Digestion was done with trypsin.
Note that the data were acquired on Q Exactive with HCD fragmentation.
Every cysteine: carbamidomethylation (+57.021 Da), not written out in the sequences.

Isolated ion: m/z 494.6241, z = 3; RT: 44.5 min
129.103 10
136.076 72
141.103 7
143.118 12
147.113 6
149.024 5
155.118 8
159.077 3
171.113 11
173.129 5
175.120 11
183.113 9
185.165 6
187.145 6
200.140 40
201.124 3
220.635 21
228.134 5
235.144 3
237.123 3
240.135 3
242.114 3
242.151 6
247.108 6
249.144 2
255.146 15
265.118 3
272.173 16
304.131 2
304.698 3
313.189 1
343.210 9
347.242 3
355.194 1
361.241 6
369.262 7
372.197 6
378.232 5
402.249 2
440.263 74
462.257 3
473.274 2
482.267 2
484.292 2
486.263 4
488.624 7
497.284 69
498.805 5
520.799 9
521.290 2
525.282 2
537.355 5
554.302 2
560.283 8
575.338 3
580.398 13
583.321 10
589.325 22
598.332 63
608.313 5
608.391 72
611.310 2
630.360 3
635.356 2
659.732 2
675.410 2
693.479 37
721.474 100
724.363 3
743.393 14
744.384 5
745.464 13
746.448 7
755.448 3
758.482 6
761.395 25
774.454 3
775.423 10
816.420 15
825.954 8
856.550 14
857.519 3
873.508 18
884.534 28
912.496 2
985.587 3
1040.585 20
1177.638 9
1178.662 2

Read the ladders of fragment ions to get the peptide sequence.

Taking the precursor at m/z 494.6241 with its charge of 3+, we get a neutral mass of 1480.850 Da.

y ions: C-terminus first, starting mass water plus a proton (19.018):
y1 175.120: +156.102 = R
y2 272.173: +97.053 = P
y3 343.210: +71.037 = A
y4 440.263: +97.053 = P
y5 497.284: +57.021 = G
y6 598.332: +101.048 = T
y7 761.395: +163.063 = Y
Going from the last y ion to the whole peptide (MH+): 720.46 = a gap, not read here

b ladder as read from the N-terminus, with a proton (1.007) as the base:
b? 369.262: +368.255 = a gap, not read here
b? 537.355: +168.093 = a mass that would fit A + P
b? 608.391: +71.036 = A
b? 721.474: +113.083 = L/I
b? 884.534: +163.060 = Y
b? 985.587: +101.053 = T

These steps get as far as <368.255><168.093>ALYTGPAPR, leaving the gaps open. L = Leu or Ile.

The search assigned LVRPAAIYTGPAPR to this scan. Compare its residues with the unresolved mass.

LVR weighs 368.254, for the gap of 368.255.
PA weighs 168.090, for the gap of 168.093.
Peptide mass: 1480.851 Da (calculated).

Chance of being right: 0.99
Peaks accounted for: b7 at 721.474, y4 at 440.263, b6 at 608.391, Y immonium at 136.076, y5 at 497.284, y6 at 598.332, a7 at 693.479, b8 at 884.534, y7 at 761.395, y4²⁺ at 220.635, y2 at 272.173, y2-NH3 at 255.146, y7-H2O at 743.393, a6 at 580.398, y1 at 175.120, y3 at 343.210, b3 at 369.262, precursor-H2O³⁺ at 488.624, y7-H2O²⁺ at 372.197, a2 at 185.165, b7²⁺ at 361.241, int. YT-H2O at 247.108, b5 at 537.355, int. TG at 159.077, b9 at 985.587, int. PAA at 240.135, int. YT-CO at 237.123, int. YT at 265.118, b6²⁺ at 304.698, y5²⁺ at 249.144, b9-H2O²⁺ at 484.292, y12²⁺ at 635.356
Likely interfering peptide: LQAVLSEVK [z=2] - y1 at 147.113, b2 at 242.151, b3 at 313.189, y4 at 462.257, y5 at 575.338, y8 at 873.508